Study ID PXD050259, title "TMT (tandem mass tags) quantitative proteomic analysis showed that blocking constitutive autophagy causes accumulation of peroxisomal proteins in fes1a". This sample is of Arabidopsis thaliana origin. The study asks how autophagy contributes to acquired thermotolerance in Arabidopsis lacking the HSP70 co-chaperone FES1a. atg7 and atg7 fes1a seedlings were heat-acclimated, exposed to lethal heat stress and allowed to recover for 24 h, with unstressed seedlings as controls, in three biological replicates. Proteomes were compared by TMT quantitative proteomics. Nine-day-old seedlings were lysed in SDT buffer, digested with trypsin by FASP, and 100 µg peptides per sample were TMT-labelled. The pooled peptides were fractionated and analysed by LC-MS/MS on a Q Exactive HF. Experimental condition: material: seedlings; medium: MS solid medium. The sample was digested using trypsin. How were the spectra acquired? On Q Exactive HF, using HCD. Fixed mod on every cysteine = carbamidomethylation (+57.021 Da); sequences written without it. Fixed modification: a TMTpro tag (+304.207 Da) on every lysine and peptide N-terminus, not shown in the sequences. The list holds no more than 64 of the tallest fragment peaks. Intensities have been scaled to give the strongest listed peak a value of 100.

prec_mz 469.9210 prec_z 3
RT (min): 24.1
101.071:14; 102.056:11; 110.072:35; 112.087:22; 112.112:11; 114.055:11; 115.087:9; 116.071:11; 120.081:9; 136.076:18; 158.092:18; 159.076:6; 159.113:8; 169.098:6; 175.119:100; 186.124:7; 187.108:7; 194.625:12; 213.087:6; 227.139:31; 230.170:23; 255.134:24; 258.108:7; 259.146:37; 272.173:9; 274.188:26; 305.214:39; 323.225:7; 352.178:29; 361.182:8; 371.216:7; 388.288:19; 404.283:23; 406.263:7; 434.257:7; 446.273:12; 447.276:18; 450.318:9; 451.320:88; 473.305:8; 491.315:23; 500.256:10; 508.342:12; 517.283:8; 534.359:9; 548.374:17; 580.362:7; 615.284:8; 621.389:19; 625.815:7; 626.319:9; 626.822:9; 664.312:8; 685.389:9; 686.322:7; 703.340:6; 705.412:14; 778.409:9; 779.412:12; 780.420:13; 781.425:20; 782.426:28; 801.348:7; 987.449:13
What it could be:
1) VSVDADEGRR (99%)
PTMs: only the fixed ones | Molecular formula: C51[13C]7H99N17[15N]2O21 | Monoisotopic mass: 1406.7438 Da | Mass error: -1.9 ppm | Cleavages seen: 6 of 9 | Precursor neutral mass: 1406.741 Da
Peak assignments: 175.119 y1, 194.625 y3 2+, 517.283 y4, 259.146 y4 2+, 352.178 y6 2+, 404.283 b1, 491.315 b2, 705.412 b4, 158.092 y1-NH3, 371.216 y3-NH3, 500.256 y4-NH3, 615.284 y5-NH3, 686.322 y6-NH3, 801.348 y7-NH3, 987.449 y9-NH3, 473.305 b2-H2O, 102.056 immonium E, 112.087 immonium R-NH3, 305.214 whole tag